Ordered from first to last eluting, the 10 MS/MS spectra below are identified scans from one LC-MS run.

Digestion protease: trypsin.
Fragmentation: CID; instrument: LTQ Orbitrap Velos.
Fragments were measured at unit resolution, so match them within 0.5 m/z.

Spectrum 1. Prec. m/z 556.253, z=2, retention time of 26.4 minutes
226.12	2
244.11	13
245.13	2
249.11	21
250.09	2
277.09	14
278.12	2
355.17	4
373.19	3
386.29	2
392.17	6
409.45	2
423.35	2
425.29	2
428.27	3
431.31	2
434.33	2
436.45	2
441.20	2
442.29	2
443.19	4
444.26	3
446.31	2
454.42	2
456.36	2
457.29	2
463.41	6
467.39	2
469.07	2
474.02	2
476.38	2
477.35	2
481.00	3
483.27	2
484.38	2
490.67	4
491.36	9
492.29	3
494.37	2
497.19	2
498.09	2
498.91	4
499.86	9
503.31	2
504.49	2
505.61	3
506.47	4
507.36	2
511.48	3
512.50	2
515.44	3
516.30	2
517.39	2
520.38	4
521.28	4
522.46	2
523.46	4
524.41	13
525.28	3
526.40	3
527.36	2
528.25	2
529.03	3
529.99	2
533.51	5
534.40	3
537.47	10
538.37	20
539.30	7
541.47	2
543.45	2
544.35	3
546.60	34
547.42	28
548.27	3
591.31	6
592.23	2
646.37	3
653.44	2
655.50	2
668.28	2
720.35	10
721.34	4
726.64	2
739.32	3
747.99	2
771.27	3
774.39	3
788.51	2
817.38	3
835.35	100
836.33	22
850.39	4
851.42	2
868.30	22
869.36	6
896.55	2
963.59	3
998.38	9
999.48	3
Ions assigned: 244.11 (y2 +PK); 373.19 (y3 +E); 591.31 (y5 +M(ox)A); 720.35 (y6 +E); 835.35 (y7 +D); 998.38 (y8 +Y); 499.86 (y8^2); 277.09 (b2 +LY); 392.17 (b3 +D); 521.28 (b4 +E); 739.32 (b6 +M(ox)A); 868.30 (b7 +E); 355.17 (y3-H2O); 817.38 (y7-H2O); 850.39 (b7-H2O); 249.11 (a2); 592.23 (y5 isotope); 836.33 (y7 isotope); 851.42 (b7-H2O isotope); 869.36 (b7 isotope); 999.48 (y8 isotope)
Rank 1: LYDEM(ox)AEPK
P(correct): 0.99
Formula: C48H74N10O18S
Intensity explained: 47%
Cleavages seen: 6 of 8
Measured neutral mass: 1110.491 Da
Order not shown by the fragments: M5-A6, P8-K9

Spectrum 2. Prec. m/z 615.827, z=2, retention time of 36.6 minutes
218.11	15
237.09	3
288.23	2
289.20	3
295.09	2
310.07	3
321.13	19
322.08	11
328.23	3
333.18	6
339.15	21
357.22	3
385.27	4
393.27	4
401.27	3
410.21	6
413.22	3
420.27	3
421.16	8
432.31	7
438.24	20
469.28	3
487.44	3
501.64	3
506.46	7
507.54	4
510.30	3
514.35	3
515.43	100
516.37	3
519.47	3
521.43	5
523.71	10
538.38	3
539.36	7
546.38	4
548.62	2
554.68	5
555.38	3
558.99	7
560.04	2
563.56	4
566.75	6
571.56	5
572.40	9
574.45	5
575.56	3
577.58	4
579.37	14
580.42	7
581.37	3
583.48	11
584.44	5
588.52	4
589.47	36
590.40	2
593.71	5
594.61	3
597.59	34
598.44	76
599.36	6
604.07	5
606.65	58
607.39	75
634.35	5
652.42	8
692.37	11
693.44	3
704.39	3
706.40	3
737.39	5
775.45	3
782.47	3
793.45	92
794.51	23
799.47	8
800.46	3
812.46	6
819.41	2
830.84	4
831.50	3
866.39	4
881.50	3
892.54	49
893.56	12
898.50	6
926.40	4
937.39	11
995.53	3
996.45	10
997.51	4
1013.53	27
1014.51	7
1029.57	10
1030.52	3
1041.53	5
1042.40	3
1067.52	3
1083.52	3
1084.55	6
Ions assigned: 218.11 (y2 +AK); 333.18 (y3 +D); 432.31 (y4 +V); 579.37 (y5 +F); 692.37 (y6 +L); 793.45 (y7 +T); 892.54 (y8 +V); 1029.57 (y9 +H); 515.43 (y9^2); 572.40 (y10^2 +N); 339.15 (b3 +SNH); 438.24 (b4 +V); 539.36 (b5 +T); 652.42 (b6 +L); 799.47 (b7 +F); 898.50 (b8 +V); 1013.53 (b9 +D); 1084.55 (b10 +A); 775.45 (y7-H2O); 321.13 (b3-H2O); 420.27 (b4-H2O); 421.16 (b4-NH3); 634.35 (b6-H2O); 782.47 (b7-NH3); 881.50 (b8-NH3); 995.53 (b9-H2O); 996.45 (b9-NH3); 1067.52 (b10-NH3); 410.21 (a4); 606.65 (prec-H2O^2); 580.42 (y5 isotope); 693.44 (y6 isotope); 794.51 (y7 isotope); 800.46 (b7 isotope); 893.56 (y8 isotope); 997.51 (b9-NH3 isotope); 1014.51 (b9 isotope); 1030.52 (y9 isotope)
Rank 1: SNHVTLFVDAK
P(correct): 0.99
Formula: C55H87N15O17
Intensity explained: 56%
Cleavages seen: 10 of 10
Measured neutral mass: 1229.639 Da
Order not shown by the fragments: none

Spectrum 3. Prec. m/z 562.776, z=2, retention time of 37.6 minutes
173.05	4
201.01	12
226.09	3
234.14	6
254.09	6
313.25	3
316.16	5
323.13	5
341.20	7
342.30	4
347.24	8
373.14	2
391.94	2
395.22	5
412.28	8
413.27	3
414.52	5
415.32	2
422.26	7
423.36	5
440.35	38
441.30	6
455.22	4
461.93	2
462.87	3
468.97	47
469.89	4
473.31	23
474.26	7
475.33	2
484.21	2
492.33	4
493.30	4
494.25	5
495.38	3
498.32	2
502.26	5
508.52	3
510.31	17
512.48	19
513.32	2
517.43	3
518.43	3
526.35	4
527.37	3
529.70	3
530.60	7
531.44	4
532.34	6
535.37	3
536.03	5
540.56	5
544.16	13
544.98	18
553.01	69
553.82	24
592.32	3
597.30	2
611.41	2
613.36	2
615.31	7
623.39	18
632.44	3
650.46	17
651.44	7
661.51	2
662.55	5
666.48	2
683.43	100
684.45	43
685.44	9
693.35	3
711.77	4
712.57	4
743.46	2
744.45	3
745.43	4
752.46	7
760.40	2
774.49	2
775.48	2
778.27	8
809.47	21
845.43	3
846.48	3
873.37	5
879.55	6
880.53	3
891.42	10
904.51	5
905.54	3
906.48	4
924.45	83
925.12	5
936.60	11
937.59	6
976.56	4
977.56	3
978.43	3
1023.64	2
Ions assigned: 234.14 (y2 +SK); 347.24 (y3 +I); 510.31 (y4 +Y); 623.39 (y5 +L); 752.46 (y6 +E); 809.47 (y7 +G); 924.45 (y8 +D); 201.01 (b2 +AE); 316.16 (b3 +D); 373.14 (b4 +G); 502.26 (b5 +E); 615.31 (b6 +L); 778.27 (b7 +Y); 891.42 (b8 +I); 492.33 (y4-H2O); 493.30 (y4-NH3); 906.48 (y8-H2O); 484.21 (b5-H2O); 597.30 (b6-H2O); 760.40 (b7-H2O); 873.37 (b8-H2O); 173.05 (a2)
Rank 1: AEDGELYISK
P(correct): 0.99
Formula: C49H77N11O19
Intensity explained: 26%
Cleavages seen: 7 of 9
Measured neutral mass: 1123.537 Da
Order not shown by the fragments: A1-E2, S9-K10

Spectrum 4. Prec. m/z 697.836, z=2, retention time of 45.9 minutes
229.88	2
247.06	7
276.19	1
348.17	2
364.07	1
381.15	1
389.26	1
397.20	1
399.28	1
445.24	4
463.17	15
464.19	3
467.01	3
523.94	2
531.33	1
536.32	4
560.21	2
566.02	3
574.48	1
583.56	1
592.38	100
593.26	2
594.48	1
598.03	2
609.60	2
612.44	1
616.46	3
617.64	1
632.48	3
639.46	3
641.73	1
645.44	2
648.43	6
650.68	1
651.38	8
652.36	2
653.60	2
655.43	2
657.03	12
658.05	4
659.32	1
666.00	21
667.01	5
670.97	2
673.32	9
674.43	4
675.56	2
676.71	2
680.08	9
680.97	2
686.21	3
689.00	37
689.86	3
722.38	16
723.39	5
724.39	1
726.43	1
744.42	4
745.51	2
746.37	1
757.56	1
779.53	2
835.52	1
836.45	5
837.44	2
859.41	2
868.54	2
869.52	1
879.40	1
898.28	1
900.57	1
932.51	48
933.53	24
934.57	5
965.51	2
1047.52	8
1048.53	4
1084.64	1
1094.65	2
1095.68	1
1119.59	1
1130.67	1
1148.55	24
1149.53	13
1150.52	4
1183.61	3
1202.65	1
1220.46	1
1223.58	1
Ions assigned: 536.32 (y4); 651.38 (y5 +D); 722.38 (y6 +A); 932.51 (y8 +PI); 467.01 (y8^2); 1047.52 (y9 +D); 348.17 (b3 +(ac)-SMS); 463.17 (b4 +D); 673.32 (b6 +PI); 744.42 (b7 +A); 445.24 (b4-H2O); 689.00 (prec-H2O^2); 464.19 (b4 isotope); 652.36 (y5 isotope); 674.43 (b6 isotope); 723.39 (y6 isotope); 745.51 (b7 isotope); 933.53 (y8 isotope); 1048.53 (y9 isotope)
Rank 1: (ac)-SMSDPIADFLTR
P(correct): 0.99
Formula: C60H95N15O21S
Intensity explained: 40%
Cleavages seen: 5 of 11
Measured neutral mass: 1393.657 Da
Order not shown by the fragments: S1-S3, P5-I6, F9-R12

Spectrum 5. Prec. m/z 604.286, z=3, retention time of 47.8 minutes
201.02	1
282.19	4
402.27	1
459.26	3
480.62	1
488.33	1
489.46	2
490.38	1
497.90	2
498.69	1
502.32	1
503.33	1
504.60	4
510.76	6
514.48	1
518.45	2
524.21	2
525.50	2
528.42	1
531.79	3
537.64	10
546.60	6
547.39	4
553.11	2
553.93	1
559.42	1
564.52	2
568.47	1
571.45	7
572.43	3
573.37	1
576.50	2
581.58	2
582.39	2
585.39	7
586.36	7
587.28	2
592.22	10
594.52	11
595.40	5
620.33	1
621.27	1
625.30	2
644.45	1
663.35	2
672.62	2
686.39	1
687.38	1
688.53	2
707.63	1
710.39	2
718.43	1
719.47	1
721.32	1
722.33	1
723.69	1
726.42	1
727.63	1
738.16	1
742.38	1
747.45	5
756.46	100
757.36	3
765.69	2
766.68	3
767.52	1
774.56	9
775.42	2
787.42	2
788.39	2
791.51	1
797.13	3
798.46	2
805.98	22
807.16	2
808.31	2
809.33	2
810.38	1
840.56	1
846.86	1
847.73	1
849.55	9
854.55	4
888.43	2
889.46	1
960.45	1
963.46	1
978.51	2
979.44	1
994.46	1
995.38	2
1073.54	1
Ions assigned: 524.21 (y4); 625.30 (y5 +T); 756.46 (y13^2); 805.98 (y14^2 +V); 537.64 (y14^3); 849.55 (y15^2 +S); 747.45 (y13-H2O^2); 282.19 (b3-H2O)
Rank 1: LSVPAMHYDATTGEYR
P(correct): 0.99
Formula: C79H119N21O26S
Intensity explained: 45%
Cleavages seen: 5 of 15
Measured neutral mass: 1809.836 Da
Order not shown by the fragments: P4-T11, G13-R16

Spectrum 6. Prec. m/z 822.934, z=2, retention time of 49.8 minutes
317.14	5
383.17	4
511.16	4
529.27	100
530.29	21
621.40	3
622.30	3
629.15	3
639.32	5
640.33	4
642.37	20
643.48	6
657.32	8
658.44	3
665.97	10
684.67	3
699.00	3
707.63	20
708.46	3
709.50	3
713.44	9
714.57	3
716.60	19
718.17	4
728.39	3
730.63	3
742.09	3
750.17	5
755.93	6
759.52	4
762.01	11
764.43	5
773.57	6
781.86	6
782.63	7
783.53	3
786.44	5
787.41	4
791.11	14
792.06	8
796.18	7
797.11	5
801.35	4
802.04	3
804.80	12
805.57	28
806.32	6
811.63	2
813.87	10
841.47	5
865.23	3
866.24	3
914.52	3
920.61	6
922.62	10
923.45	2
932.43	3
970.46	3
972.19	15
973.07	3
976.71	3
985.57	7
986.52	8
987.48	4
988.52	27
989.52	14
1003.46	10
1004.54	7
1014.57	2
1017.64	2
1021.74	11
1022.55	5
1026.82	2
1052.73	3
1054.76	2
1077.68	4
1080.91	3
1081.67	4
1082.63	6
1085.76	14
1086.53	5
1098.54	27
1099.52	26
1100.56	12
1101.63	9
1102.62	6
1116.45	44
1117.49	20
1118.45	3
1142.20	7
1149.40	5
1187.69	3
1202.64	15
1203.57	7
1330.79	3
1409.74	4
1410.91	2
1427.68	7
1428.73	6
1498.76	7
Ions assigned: 317.14 (y3 +VAK); 529.27 (y5 +PD); 642.37 (y6 +L); 713.44 (y7 +A); 841.47 (y8 +Q); 988.52 (y9 +M(ox)); 1101.63 (y10 +I); 1202.64 (y11 +T); 1330.79 (y12 +Q); 665.97 (y12^2); 716.60 (y13^2 +T); 657.32 (b6); 932.43 (b8 +M(ox)Q); 1003.46 (b9 +A); 1116.45 (b10 +L); 1427.68 (b13 +PDV); 1498.76 (b14 +A); 970.46 (y9-H2O); 639.32 (b6-H2O); 786.44 (b7-H2O); 914.52 (b8-H2O); 985.57 (b9-H2O); 986.52 (b9-NH3); 1098.54 (b10-H2O); 1409.74 (b13-H2O); 813.87 (prec-H2O^2); 530.29 (y5 isotope); 643.48 (y6 isotope); 658.44 (b6 isotope); 714.57 (y7 isotope); 987.48 (b9-NH3 isotope); 989.52 (y9 isotope); 1004.54 (b9 isotope); 1102.62 (y10 isotope); 1117.49 (b10 isotope); 1203.57 (y11 isotope); 1410.91 (b13-H2O isotope); 1428.73 (b13 isotope)
Rank 1: VNTQTIM(ox)QALPDVAK
P(correct): 0.99
Formula: C70H121N19O24S
Intensity explained: 55%
Cleavages seen: 12 of 14
Measured neutral mass: 1643.853 Da
Order not shown by the fragments: V1-N2, P11-D12

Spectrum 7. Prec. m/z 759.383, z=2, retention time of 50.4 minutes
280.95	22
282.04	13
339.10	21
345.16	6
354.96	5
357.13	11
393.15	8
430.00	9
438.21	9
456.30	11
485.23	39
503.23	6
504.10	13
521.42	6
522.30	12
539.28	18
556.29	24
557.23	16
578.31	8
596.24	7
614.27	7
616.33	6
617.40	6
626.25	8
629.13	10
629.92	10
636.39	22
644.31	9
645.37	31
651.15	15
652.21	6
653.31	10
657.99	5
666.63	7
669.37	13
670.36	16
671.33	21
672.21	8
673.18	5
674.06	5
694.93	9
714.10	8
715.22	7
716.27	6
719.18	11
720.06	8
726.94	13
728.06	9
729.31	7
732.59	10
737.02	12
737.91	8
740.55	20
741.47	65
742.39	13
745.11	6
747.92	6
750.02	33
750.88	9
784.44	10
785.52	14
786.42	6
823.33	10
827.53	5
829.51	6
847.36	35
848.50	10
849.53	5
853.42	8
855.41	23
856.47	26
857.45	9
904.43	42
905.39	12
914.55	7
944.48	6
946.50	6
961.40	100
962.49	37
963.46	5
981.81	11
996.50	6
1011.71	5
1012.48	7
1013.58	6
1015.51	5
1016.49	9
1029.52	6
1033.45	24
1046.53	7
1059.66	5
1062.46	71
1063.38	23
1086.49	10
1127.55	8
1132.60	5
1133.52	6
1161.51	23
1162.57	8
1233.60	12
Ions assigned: 393.15 (y3 +FAR); 522.30 (y4 +E); 651.15 (y5 +E); 847.36 (y7 +PV); 904.43 (y8 +G); 961.40 (y9 +G); 1062.46 (y10 +T); 1161.51 (y11 +V); 645.37 (y12^2 +Q); 694.93 (y13^2 +V); 357.13 (b3 +EVQ); 456.30 (b4 +V); 557.23 (b5 +T); 614.27 (b6 +G); 671.33 (b7 +G); 996.50 (b10 +PVE); 339.10 (b3-H2O); 438.21 (b4-H2O); 539.28 (b5-H2O); 596.24 (b6-H2O); 653.31 (b7-H2O); 750.02 (prec-H2O^2); 652.21 (y5 isotope); 672.21 (b7 isotope); 848.50 (y7 isotope); 905.39 (y8 isotope); 962.49 (y9 isotope); 1063.38 (y10 isotope); 1162.57 (y11 isotope)
Rank 1: EVQVTGGPVEEFAR
P(correct): 0.99
Formula: C66H104N18O23
Intensity explained: 45%
Cleavages seen: 10 of 13
Measured neutral mass: 1516.751 Da
Order not shown by the fragments: P8-V9, F12-R14

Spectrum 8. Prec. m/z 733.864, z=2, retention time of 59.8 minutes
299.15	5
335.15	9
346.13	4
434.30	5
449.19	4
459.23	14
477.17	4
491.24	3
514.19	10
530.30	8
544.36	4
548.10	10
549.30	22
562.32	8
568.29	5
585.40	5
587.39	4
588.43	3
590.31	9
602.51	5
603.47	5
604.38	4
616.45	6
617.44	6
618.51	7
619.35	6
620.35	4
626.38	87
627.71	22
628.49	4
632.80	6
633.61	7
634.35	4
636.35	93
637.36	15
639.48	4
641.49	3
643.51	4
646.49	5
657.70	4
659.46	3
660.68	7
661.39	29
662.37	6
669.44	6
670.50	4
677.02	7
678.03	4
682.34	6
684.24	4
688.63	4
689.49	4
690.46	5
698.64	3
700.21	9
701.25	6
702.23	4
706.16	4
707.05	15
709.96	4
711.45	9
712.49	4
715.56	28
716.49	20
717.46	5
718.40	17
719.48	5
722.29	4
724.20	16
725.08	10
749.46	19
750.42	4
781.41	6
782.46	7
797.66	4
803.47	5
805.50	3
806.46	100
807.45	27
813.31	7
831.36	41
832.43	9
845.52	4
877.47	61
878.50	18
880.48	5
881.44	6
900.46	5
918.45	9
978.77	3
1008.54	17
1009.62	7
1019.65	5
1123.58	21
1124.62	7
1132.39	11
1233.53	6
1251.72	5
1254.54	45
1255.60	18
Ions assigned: 335.15 (y3 +TSK); 434.30 (y4 +V); 549.30 (y5 +D); 636.35 (y6 +S); 749.46 (y7 +I); 806.46 (y8 +G); 877.47 (y9 +A); 1008.54 (y10 +M); 1123.58 (y11 +D); 1254.54 (y12 +M); 459.23 (b4); 590.31 (b5 +M); 661.39 (b6 +A); 718.40 (b7 +G); 831.36 (b8 +I); 918.45 (b9 +S); 1233.53 (b12 +DVT); 900.46 (b9-H2O); 803.47 (a8); 562.32 (a5 or y11^2); 637.36 (y6 isotope); 662.37 (b6 isotope); 719.48 (b7 isotope); 750.42 (y7 isotope); 807.45 (y8 isotope); 832.43 (b8 isotope); 878.50 (y9 isotope); 1009.62 (y10 isotope); 1124.62 (y11 isotope); 1255.60 (y12 isotope)
Rank 1: IVMDMAGISDVTSK
P(correct): 0.99
Formula: C61H107N15O22S2
Intensity explained: 55%
Cleavages seen: 11 of 13
Measured neutral mass: 1465.713 Da
Order not shown by the fragments: I1-V2, S13-K14

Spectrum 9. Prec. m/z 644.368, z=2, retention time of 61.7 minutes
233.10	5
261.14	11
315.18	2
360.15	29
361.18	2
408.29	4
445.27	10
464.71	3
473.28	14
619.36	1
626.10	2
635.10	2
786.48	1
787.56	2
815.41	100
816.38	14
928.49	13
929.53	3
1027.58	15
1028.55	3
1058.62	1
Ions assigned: 815.41 (y7); 408.29 (y7^2); 928.49 (y8 +I); 464.71 (y8^2); 1027.58 (y9 +V); 261.14 (b2 +IF); 360.15 (b3 +V); 473.28 (b4 +I); 233.10 (a2); 445.27 (a4); 361.18 (b3 isotope); 816.38 (y7 isotope); 929.53 (y8 isotope); 1028.55 (y9 isotope)
Rank 1: IFVIPVEDTVR
P(correct): 0.90
Formula: C60H98N14O17
Intensity explained: 95%
Cleavages seen: 3 of 10
Measured neutral mass: 1286.721 Da
Order not shown by the fragments: I1-F2, P5-R11

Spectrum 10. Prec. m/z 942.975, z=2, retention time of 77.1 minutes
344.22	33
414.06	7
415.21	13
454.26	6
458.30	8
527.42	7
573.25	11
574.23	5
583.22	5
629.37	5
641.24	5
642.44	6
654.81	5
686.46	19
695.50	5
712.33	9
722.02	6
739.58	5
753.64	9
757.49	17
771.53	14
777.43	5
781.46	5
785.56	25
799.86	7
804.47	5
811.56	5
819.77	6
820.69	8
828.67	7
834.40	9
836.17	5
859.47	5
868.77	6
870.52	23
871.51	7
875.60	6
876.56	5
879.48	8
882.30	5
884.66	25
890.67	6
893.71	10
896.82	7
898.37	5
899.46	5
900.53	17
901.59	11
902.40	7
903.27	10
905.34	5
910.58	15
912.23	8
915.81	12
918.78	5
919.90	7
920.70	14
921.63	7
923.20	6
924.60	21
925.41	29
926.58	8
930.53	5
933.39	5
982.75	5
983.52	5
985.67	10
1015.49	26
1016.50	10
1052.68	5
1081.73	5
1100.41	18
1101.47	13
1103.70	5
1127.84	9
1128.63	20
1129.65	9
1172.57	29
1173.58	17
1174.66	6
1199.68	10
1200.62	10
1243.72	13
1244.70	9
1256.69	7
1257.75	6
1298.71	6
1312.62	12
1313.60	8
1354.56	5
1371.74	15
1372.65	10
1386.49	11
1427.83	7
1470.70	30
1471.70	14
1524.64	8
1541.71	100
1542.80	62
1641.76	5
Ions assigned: 344.22 (y3 +PEV); 415.21 (y4 +A); 629.37 (y6 +DV); 757.49 (y7 +K); 870.52 (y8 +I); 985.67 (y9 +D); 1199.68 (y11 +VD); 1312.62 (y12 +L); 1427.83 (y13 +D); 1542.80 (y14 +D); 458.30 (b4); 573.25 (b5 +D); 686.46 (b6 +L); 785.56 (b7 +V); 900.53 (b8 +D); 1015.49 (b9 +D); 1128.63 (b10 +I); 1256.69 (b11 +K); 1371.74 (b12 +D); 1470.70 (b13 +V); 1541.71 (b14 +A); 771.53 (b14^2); 884.66 (b16^2 +PE); 574.23 (b5 isotope); 871.51 (y8 isotope); 901.59 (b8 isotope); 1016.50 (b9 isotope); 1129.65 (b10 isotope); 1257.75 (b11 isotope); 1313.60 (y12 isotope); 1372.65 (b12 isotope); 1471.70 (b13 isotope)
Rank 1: KDVDDLVDDIKDVAPEV
P(correct): 0.98
Formula: C81H133N19O32
Intensity explained: 52%
Cleavages seen: 13 of 16
Measured neutral mass: 1883.935 Da
Order not shown by the fragments: K1-V3, P15-E16